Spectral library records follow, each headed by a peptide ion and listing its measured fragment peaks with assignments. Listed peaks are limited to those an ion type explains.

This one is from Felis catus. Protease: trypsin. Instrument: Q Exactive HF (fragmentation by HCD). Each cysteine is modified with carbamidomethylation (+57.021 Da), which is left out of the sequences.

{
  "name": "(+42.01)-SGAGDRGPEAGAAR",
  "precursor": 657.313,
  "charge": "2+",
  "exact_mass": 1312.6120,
  "data": [[101.071,3,"int. GA-CO"],[102.055,4,"a1"],[112.087,16,"Imm-R-NH3"],[115.087,12,"int. AA-CO"],[127.087,2,"int. GP-CO"],[129.066,8,"int. GA"],[130.050,4,"b1"],[143.082,4,"int. AA"],[155.082,6,"int. GP"],[157.109,6,"y1-H2O"],[158.093,27,"y1-NH3"],[169.061,34,"b2-H2O"],[173.055,5,"int. GD"],[175.119,100,"y1"],[186.088,7,"int. GAG"],[187.071,21,"b2"],[200.103,5,"int. AGA"],[229.130,23,"y2-NH3"],[230.113,15,"a3"],[240.098,4,"b3-H2O"],[244.091,3,"int. AGD"],[246.156,9,"y2"],[258.109,21,"b3"],[271.141,3,"int. AGAA"],[300.167,6,"y3-NH3"],[301.115,6,"int. GAGD"],[315.131,4,"b4"],[317.193,3,"y3"],[357.187,5,"y4-NH3"],[374.216,14,"y4"],[428.225,5,"y5-NH3"],[434.225,13,"y9-NH3++"],[435.191,2,"b9++"],[442.739,90,"y9++"],[445.252,48,"y5"],[470.710,4,"b10++"],[491.739,2,"y10-NH3++"],[499.221,4,"b11++"],[500.256,3,"y10++"],[528.763,3,"y11++"],[555.769,2,"y12-NH3++"],[558.263,6,"a6"],[564.283,5,"y12++"],[574.294,3,"y6"],[584.281,8,"y13-NH3++"],[586.258,18,"b6"],[592.793,5,"y13++"],[615.289,3,"a7"],[643.279,7,"b7"],[648.309,48,"precursor-H2O++"],[671.348,22,"y7"],[710.353,4,"y8-H2O"],[723.303,2,"b8-NH3"],[728.368,56,"y8"],[740.331,7,"b8"],[867.444,10,"y9-NH3"],[869.377,30,"b9"],[940.413,9,"b10"],[982.468,7,"y10-NH3"],[997.436,18,"b11"],[1039.495,21,"y11-NH3"],[1040.484,19,"a12"],[1068.472,17,"b12"],[1110.529,2,"y12-NH3"],[1111.512,27,"a13"],[1139.508,17,"b13"]]
}
Match probability: 0.99

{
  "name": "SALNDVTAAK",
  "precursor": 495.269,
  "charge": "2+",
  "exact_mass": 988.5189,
  "data": [[72.082,24,"Imm-V"],[74.061,8,"Imm-T"],[84.081,11,"Imm-K-NH3"],[86.097,100,"Imm-L/I"],[87.056,4,"Imm-N"],[88.040,7,"Imm-D"],[129.103,12,"y1-H2O"],[130.087,10,"y1-NH3"],[131.082,33,"a2"],[141.066,21,"b2-H2O"],[147.113,19,"y1"],[159.077,15,"b2"],[201.123,36,"y2-NH3"],[218.149,6,"y2"],[254.150,5,"b3-H2O"],[272.162,2,"b3"],[289.185,5,"y3"],[390.235,9,"y4"],[489.302,4,"y5"],[604.326,5,"y6"],[718.370,12,"y7"],[831.456,3,"y8"]]
}
Match probability: 0.99

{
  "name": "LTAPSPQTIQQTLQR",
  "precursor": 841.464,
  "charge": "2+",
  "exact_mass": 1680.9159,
  "data": [[141.102,15,"int. AP-CO"],[155.082,4,"int. TA-H2O"],[157.098,23,"int. PS-CO"],[158.093,4,"y1-NH3"],[167.082,15,"int. PS-H2O"],[169.098,18,"int. AP"],[173.092,10,"int. TA"],[175.120,35,"y1"],[185.092,100,"int. PS"],[187.145,14,"a2"],[197.129,68,"b2-H2O"],[215.140,15,"b2"],[226.119,55,"int. PQ"],[230.115,6,"int. QT"],[242.151,4,"int. IQ"],[256.129,88,"int. APS"],[257.126,6,"int. QQ"],[268.165,28,"b3-H2O"],[295.138,4,"int. SPQ-H2O"],[303.177,14,"y2"],[309.156,11,"int. PQT-H2O"],[313.151,4,"int. SPQ"],[327.167,53,"int. PQT"],[365.220,6,"b4-H2O"],[416.267,5,"y3"],[511.252,4,"int. PSPQT"],[517.313,19,"y4"],[597.837,19,"y10-H2O++"],[598.331,24,"y10-NH3++"],[606.839,91,"y10++"],[645.367,18,"y5"],[650.352,12,"y11++"],[698.879,12,"y12++"],[734.405,6,"y13++"],[773.428,55,"y6"],[886.518,26,"y7"],[987.558,61,"y8"],[1098.577,5,"y9-NH3"],[1115.608,14,"y9"],[1212.672,71,"y10"],[1299.701,27,"y11"],[1396.760,47,"y12"]]
}
Match probability: 0.99